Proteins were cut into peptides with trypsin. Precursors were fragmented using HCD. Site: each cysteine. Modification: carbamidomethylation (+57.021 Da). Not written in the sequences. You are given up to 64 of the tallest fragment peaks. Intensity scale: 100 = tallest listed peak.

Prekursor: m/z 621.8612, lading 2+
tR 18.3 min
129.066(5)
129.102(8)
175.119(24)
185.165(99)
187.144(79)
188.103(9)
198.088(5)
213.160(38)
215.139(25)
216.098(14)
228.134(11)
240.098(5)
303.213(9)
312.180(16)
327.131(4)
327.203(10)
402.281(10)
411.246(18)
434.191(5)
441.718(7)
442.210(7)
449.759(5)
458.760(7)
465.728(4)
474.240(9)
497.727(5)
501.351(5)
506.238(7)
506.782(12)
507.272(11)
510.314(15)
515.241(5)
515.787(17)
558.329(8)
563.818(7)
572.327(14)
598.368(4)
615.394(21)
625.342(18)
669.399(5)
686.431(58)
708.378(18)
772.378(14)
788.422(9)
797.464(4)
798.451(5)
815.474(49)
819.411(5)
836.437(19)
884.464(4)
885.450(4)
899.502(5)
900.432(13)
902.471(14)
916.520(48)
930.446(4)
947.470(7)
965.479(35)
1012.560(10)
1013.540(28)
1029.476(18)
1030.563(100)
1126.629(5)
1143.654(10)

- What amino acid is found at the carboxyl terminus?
  Lysine (K)

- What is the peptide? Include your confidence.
  VLNTEANVVRK
How sure: confident, 99%

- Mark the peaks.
  y1-H2O 129.102, a2 185.165, internal-NT-CO 188.103, internal-NT-H2O 198.088, b2 213.160, internal-NT 216.098, internal-LN 228.134, y2 303.213, b3 327.203, y3 402.281, y8-H2O^2+ 449.759, y8^2+ 458.760, y4 501.351, y9-H2O^2+ 506.782, y9-NH3^2+ 507.272, y9^2+ 515.787, y10-NH3^2+ 563.818, y10^2+ 572.327, y5-NH3 598.368, y5 615.394, y6-NH3 669.399, y6 686.431, y7-H2O 797.464, y7-NH3 798.451, y7 815.474, y8-NH3 899.502, y8 916.520, y9-H2O 1012.560, y9-NH3 1013.540, y9 1030.563, y10-NH3 1126.629, y10 1143.654

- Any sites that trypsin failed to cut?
  The count is 1, after R10.